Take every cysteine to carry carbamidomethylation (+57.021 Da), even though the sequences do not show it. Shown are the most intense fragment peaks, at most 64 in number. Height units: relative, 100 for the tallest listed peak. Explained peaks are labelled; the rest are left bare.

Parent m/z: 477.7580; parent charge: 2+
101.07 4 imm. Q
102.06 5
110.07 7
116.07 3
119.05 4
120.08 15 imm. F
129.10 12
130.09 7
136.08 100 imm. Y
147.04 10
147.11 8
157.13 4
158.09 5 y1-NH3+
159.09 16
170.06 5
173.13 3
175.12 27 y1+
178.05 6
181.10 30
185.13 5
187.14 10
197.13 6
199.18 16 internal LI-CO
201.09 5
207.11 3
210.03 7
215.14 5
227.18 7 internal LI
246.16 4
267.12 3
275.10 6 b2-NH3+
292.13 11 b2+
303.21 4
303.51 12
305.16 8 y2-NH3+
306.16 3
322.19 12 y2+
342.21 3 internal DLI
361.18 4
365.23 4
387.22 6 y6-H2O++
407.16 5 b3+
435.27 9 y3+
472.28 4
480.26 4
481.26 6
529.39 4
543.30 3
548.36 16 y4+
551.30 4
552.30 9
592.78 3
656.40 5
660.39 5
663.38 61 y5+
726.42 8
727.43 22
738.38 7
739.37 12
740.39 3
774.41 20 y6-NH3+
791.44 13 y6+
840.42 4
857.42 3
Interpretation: YQDLIFR [near certain, 99%]
Modified residues: none; Calculated monoisotopic mass: 953.4971 Da; Explained intensity: 53%; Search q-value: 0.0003; Observed mass: 953.501 Da; Order not shown by the fragments: none

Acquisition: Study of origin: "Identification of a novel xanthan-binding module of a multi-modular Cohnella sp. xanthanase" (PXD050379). Species sampled: Cohnella sp. Experimental condition: strain: 56 VKM B-36720; genome: JAZDQE000000000; material: culture supernatant (secretome); extract: in-gel tryptic digest. Digested with trypsin. Peptides were fragmented with HCD and the spectra were recorded on Q Exactive HF.